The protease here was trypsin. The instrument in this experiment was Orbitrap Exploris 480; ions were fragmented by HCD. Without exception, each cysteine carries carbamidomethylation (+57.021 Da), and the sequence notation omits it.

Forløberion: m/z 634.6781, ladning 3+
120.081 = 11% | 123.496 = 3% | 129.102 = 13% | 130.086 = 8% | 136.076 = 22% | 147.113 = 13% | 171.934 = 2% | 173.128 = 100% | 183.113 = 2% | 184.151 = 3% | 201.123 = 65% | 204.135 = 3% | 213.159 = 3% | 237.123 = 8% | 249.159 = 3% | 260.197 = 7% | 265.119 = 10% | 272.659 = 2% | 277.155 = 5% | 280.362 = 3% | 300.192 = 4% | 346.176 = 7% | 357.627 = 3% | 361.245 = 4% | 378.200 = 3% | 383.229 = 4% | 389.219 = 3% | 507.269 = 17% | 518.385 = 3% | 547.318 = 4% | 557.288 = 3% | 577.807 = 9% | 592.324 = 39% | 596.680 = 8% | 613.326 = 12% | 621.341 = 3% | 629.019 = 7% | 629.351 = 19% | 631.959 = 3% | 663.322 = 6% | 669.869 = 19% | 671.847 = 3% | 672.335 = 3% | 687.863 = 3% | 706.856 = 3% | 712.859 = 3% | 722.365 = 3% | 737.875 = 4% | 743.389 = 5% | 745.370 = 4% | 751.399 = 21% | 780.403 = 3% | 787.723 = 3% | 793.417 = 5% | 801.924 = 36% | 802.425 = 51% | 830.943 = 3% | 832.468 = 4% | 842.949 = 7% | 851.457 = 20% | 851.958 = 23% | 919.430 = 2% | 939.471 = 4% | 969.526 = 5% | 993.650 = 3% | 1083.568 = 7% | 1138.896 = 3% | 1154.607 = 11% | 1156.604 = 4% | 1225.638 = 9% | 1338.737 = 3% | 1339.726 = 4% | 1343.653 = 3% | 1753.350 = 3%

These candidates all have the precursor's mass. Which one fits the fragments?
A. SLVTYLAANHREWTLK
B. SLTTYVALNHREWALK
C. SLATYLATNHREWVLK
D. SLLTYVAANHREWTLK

A, peptide SLVTYLAANHREWTLK. Count of matched b and y ions: 18 for A, 4 for B, 4 for C and 13 for D.

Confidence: secure
Fragment matches: 173.128 -> a2 | 201.123 -> b2 | 802.425 -> y13++ iso1 | 801.924 -> y13++ | 851.958 -> y14++ iso1 | 136.076 -> imm Y | 751.399 -> y12++ | 851.457 -> y14++ | 669.869 -> y11++ | 129.102 -> y1-H2O | 147.113 -> y1 | 613.326 -> y10++ | 1154.607 -> y9 | 265.119 -> internal TY | 577.807 -> y9++ | 1225.638 -> y10 | 130.086 -> y1-NH3 | 237.123 -> internal TY-CO | 260.197 -> y2 | 842.949 -> y14-NH3++ | 1083.568 -> y8 | 793.417 -> y13-NH3++ | 969.526 -> y7 | 277.155 -> internal YL | 300.192 -> b3 | 383.229 -> b4-H2O | 832.468 -> y6 | 361.245 -> y3 | 547.318 -> y4 | 213.159 -> internal LV | 378.200 -> internal TYL | 249.159 -> internal YL-CO | 1338.737 -> y11 | 183.113 -> b2-H2O